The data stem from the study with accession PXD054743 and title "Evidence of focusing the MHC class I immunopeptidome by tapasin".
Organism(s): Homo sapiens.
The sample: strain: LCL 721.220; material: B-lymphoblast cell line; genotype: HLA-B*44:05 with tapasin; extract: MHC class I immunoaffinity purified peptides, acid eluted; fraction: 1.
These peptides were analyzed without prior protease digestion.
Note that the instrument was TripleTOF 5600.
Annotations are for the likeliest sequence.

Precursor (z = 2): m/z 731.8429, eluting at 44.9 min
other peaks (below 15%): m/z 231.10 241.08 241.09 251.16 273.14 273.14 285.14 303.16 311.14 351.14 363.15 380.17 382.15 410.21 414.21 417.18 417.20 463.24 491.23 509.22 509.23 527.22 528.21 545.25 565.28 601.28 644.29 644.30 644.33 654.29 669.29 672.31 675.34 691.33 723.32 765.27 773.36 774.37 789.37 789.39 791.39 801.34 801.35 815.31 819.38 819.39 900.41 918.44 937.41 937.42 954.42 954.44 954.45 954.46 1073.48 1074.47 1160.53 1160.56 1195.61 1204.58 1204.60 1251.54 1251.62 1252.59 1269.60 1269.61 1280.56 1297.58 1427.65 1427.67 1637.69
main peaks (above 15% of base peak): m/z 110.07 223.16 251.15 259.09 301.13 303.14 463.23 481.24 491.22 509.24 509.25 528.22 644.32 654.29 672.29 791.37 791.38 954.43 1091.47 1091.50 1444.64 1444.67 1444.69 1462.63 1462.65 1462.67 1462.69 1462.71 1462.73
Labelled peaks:
y2	303.14
y3	417.18
y4	545.25
y5	644.32
y6	791.38
y7	954.45
y8	1091.50
y9	1204.58
b2	259.09
b4	509.24
b5	672.29
b6	819.38
b7	918.44
b9	1160.53
b10	1297.58
y4-NH3	528.22
y6-NH3	774.37
y7-NH3	937.42
y8-NH3	1074.47
b2-H2O	241.08
b4-H2O	491.23
b5-H2O	654.29
b6-H2O	801.35
b10-NH3	1280.56
a2	231.10
a5	644.30
a6	791.37
a10	1269.60
parent-NH3 2+	723.32
parent	1462.67
int(LHY)	414.21
imm. H	110.07
Potential peptides:
#1 EELHYFVQNHF (99%)
Molecular formula: C69H91N17O19
Calculated monoisotopic mass: 1461.6677 Da
Precursor error: +2.4 ppm
Intensity explained: 40%
Cleavages seen: 9 of 10
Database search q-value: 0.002
Protein match: Cytochrome b-c1 complex subunit 2, mitochondrial (UQCRC2, P22695)
Organism: Homo sapiens
Order taken from the database: none